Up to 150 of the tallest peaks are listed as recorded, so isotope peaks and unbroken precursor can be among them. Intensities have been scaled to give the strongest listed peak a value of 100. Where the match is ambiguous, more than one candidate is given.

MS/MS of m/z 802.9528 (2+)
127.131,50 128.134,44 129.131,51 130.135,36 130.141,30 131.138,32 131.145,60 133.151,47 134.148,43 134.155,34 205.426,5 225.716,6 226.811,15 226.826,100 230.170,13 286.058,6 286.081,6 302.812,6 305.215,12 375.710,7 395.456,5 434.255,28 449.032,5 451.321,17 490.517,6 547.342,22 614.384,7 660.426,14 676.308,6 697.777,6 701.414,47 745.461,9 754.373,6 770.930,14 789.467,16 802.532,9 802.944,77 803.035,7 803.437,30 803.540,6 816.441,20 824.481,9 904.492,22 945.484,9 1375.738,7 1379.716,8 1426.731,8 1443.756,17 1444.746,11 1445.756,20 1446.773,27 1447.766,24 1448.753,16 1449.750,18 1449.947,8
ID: (+304.21)-ELIEN(+0.98)SYK(+304.21) (firm)
Modifications: a TMTpro tag on the N-terminus, deamidation on N5 and a TMTpro tag on K8 | Elemental formula: C60[13C]14H119N11[15N]4O23 | Monoisotopic mass: 1603.8954 Da | Bond coverage: 7 of 7 | Observed mass: 1603.891 Da | Order taken from the database: none
Fragment matches: reporter = 131.15, reporter = 129.13, reporter = 127.13, reporter = 133.15, y3 = 701.41, reporter = 128.13, reporter = 134.15, reporter = 130.14, reporter = 134.16, reporter = 131.14, reporter = 130.14, b1 = 434.26, b5 = 904.49, b2 = 547.34, y4 = 816.44, y1 = 451.32, b4 = 789.47, b3 = 660.43, intact tag = 305.22, y5 = 945.48, y2 = 614.38

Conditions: Digestion: trypsin. The instrument was Orbitrap Fusion Lumos.